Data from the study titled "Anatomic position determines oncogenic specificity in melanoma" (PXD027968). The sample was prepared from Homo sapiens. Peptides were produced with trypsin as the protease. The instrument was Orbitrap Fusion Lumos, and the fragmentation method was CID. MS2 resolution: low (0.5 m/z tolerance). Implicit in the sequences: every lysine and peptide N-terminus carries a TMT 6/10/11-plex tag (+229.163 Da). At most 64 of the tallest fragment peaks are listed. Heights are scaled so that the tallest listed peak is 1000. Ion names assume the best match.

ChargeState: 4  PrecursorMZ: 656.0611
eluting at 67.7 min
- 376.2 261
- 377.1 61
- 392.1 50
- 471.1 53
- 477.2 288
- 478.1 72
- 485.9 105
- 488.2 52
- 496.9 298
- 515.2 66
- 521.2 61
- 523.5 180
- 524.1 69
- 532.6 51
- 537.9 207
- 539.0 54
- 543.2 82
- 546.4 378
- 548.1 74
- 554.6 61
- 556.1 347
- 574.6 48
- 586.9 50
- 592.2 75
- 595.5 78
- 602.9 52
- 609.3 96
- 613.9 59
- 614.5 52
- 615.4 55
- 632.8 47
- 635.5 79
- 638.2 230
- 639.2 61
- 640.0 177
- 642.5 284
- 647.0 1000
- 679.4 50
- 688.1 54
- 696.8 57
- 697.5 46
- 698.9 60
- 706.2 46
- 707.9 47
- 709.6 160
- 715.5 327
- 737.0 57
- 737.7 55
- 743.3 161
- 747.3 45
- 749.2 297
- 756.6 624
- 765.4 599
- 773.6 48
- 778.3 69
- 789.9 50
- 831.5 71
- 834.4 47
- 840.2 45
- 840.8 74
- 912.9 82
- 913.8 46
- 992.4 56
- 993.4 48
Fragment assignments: 376.2 -> y1 +K, 477.2 -> y2 +T, 548.1 -> y3 +A, 778.3 -> y5 +DD, 679.4 -> y9^2, 707.9 -> y10^2 +G, 765.4 -> y11^2 +D, 521.2 -> b2 +QY, 592.2 -> b3 +A, 706.2 -> b4 +N, 992.4 -> b7 +DNG, 496.9 -> b7^2, 546.4 -> b8^2 +V, 912.9 -> b14-18^2, 377.1 -> y1 13C, 478.1 -> y2 13C
Candidate peptides: {"QYANDNGVDGEWTYDDATK selected as M+1": 0.99}
Monoisotopic mass: 2619.2131 Da | Intensity explained: 29% | Bond coverage: 11 of 18 | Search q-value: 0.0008 | Protein match: Immunoglobulin G-binding protein G (spg, P06654) | Residues: 258-276 | Organism: Streptococcus sp. | Order not shown by the fragments: Q1-Y2, D5-G7, E11-Y14